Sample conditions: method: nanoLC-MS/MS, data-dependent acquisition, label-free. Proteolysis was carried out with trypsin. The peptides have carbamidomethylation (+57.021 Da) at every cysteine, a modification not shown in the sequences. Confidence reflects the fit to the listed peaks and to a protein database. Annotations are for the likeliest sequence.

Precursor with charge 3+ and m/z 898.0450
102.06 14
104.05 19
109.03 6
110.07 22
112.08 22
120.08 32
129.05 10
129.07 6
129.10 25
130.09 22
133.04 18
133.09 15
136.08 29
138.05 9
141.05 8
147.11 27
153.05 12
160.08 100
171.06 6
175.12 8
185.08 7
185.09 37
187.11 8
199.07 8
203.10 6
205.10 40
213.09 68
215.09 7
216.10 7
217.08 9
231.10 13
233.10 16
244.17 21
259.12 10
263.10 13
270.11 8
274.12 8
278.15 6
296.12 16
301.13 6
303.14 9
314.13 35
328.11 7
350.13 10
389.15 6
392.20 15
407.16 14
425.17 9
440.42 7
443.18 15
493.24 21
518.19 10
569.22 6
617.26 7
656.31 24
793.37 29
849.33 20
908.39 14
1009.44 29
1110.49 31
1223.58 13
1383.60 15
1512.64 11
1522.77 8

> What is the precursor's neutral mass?
Using (m/z − 1.00728) × 3, the mass is 2691.113 Da.

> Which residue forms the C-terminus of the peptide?
Lysine (K).

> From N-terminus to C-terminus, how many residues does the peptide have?
24 residues in total.

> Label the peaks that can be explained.
ion	m/z
y1 +K	147.11
y2 +M	278.15
y4 +GG	392.20
y5 +T	493.24
y6 +Y	656.31
y7 +H	793.37
y8 +D	908.39
y9 +T	1009.44
y10 +T	1110.49
y11 +L	1223.58
y12 +C	1383.60
y13 +E	1512.64
b2 +MT	233.10
y1-H2O	129.10
y1-NH3	130.09
a2	205.10
TGG internal	216.10
TPD-H2O internal	296.12
TPD internal	314.13
SFD internal	350.13
VEC internal	389.15
GSFD internal	407.16
PDTE internal	443.18
immonium E	102.06
immonium M	104.05
immonium H	110.07
immonium F	120.08
immonium C(cam)	133.04
immonium Y	136.08

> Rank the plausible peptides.
MTPDTEGSFDVECLTTDHYTGGMK [very strong, 99%]